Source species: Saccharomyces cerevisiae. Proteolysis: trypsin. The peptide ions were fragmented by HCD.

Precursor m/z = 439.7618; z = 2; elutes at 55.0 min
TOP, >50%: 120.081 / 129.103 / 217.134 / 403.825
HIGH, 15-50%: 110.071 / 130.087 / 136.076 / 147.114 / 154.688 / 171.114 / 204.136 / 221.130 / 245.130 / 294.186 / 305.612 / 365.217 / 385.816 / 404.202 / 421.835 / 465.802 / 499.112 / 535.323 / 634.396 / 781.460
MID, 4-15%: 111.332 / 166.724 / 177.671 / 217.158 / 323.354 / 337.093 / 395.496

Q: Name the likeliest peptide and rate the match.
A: {"PFVGLAFK": 0.99}

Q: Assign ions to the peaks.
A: 120.081 F immonium, 129.103 y1-18, 130.087 y1-17, 147.114 y1, 171.114 internal GL, 217.134 a2, 245.130 b2, 294.186 y2, 365.217 y3, 535.323 y5, 634.396 y6, 781.460 y7

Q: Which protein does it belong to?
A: Elongation factor G, mitochondrial (MEF1, P25039), residues 374 to 381.

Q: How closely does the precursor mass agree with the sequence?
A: The calculated value is m/z 439.7604, and the resulting error is +3.3 ppm.